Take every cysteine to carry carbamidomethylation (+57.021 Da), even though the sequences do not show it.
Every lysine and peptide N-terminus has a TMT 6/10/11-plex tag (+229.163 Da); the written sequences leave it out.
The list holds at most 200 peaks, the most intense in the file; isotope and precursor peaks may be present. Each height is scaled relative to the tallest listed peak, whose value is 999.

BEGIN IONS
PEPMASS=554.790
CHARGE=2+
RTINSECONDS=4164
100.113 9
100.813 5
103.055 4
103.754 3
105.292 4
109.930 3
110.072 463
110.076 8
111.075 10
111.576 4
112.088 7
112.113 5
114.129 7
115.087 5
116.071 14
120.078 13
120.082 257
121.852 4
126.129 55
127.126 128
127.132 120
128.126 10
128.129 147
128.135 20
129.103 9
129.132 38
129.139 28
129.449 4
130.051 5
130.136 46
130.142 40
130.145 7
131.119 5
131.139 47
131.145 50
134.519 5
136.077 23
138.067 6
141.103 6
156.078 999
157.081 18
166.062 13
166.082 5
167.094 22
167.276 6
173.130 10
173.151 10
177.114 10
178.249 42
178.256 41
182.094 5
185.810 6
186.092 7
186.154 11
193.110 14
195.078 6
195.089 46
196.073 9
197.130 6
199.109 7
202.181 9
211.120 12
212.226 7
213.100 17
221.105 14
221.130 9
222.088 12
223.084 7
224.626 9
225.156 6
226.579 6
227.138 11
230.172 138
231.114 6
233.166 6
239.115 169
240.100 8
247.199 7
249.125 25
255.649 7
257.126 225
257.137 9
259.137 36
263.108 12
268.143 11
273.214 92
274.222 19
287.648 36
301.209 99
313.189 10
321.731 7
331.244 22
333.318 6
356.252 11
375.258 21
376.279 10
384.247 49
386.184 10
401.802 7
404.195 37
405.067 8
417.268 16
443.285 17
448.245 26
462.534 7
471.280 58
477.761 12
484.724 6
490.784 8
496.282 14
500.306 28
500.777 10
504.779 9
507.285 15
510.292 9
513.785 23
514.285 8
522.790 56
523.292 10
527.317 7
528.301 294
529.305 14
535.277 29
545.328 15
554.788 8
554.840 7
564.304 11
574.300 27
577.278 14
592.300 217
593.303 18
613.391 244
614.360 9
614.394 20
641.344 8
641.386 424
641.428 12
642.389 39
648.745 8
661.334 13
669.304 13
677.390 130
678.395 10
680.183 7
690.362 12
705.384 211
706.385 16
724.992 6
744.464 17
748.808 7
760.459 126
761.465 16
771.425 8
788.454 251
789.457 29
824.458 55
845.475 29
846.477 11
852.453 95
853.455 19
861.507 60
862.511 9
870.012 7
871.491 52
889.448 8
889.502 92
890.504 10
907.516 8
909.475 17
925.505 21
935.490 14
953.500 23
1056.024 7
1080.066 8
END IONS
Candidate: AM[Oxidation]SGLFTH [0.99]
Mods: oxidation on M2; Calculated monoisotopic mass: 1107.5586 Da; Matched intensity: 76%; Bonds covered: 7 of 7; Protein match: Fumarate reductase/succinate dehydrogenase flavoprotein domain protein (Dhaf_1624, B8FPE6); Location: 122-129; Species: Desulfitobacterium hafniense; Neutral mass: 1107.565 Da; Stretches of unproven order: none
Peak labels: 156.078: y1, 257.126: y2, 404.195: y3, 574.300: y5, 661.334: y6, 301.209: b1, 448.245: b2, 535.277: b3, 592.300: b4, 705.384: b5, 852.453: b6, 953.500: b7, 138.067: y1-H2O, 239.115: y2-H2O, 386.184: y3-H2O, 384.247: b2-CH4SO, 471.280: b3-CH4SO, 528.301: b4-CH4SO, 641.386: b5-CH4SO, 788.454: b6-CH4SO, 889.502: b7-CH4SO, 935.490: b7-H2O, 273.214: a1, 507.285: a3, 564.304: a4, 677.390: a5, 824.458: a6, 925.505: a7, 522.790: precursor-CH4SO++, 554.788: precursor++, 221.130: FT-CO internal, 231.114: FT-H2O internal, 249.125: FT internal, 110.072: immonium H, 120.082: immonium F, 230.172: intact tag, 126.129: reporter, 127.126: reporter, 127.132: reporter, 128.126: reporter, 128.129: reporter, 128.135: reporter, 129.132: reporter, 129.139: reporter, 130.136: reporter, 130.142: reporter, 130.145: reporter, 131.139: reporter, 131.145: reporter, 111.075: immonium H isotope, 157.081: y1 isotope, 523.292: precursor-CH4SO++ isotope, 529.305: b4-CH4SO isotope, 593.303: b4 isotope, 642.389: b5-CH4SO isotope, 678.395: a5 isotope, 706.385: b5 isotope, 789.457: b6-CH4SO isotope, 853.455: b6 isotope, 890.504: b7-CH4SO isotope

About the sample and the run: The sample was prepared from Desulfitobacterium hafniense DCB-2. Experimental condition: strain: DCB-2; material: cells; extract: OFF-Gel peptide fraction; fraction: 10. Enzyme used for proteolysis: trypsin. The fragmentation method was HCD, and the measurements were made on Orbitrap Fusion Lumos.